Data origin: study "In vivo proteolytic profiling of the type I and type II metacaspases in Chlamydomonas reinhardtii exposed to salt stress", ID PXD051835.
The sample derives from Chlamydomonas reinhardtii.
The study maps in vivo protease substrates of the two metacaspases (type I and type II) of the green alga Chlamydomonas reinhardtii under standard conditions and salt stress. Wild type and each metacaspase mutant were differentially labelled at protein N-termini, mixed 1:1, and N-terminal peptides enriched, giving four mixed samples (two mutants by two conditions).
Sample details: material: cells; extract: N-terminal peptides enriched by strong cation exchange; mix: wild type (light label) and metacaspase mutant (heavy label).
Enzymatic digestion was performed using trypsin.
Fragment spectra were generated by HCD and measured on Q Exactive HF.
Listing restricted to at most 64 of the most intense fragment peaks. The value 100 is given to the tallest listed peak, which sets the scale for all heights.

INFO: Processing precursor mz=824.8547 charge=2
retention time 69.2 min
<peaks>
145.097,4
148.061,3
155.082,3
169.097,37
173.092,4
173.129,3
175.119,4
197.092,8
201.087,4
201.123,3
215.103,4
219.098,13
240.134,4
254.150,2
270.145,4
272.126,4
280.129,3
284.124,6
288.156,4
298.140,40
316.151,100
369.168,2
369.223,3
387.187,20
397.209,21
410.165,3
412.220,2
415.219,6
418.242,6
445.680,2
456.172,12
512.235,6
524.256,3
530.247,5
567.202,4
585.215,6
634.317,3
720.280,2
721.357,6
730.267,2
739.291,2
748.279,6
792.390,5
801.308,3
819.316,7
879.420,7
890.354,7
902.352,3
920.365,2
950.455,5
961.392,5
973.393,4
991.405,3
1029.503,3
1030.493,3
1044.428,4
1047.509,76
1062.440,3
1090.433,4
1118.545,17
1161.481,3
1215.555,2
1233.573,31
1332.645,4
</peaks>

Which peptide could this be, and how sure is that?
* TAPADGDEYAAAEAPAE (0.99)

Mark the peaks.
m/z 148.06: y1
m/z 219.10: y2
m/z 316.15: y3
m/z 387.19: y4
m/z 173.09: b2
m/z 270.15: b3
m/z 920.37: b9
m/z 991.41: b10
m/z 1062.44: b11
m/z 201.09: y2-H2O
m/z 298.14: y3-H2O
m/z 155.08: b2-H2O
m/z 739.29: b8-H2O
m/z 902.35: b9-H2O
m/z 973.39: b10-H2O
m/z 1044.43: b11-H2O
m/z 145.10: a2
m/z 240.13: internal-APA
m/z 272.13: internal-AAE
m/z 284.12: internal-PAD
m/z 456.17: internal-PADGD
m/z 585.22: internal-PADGDE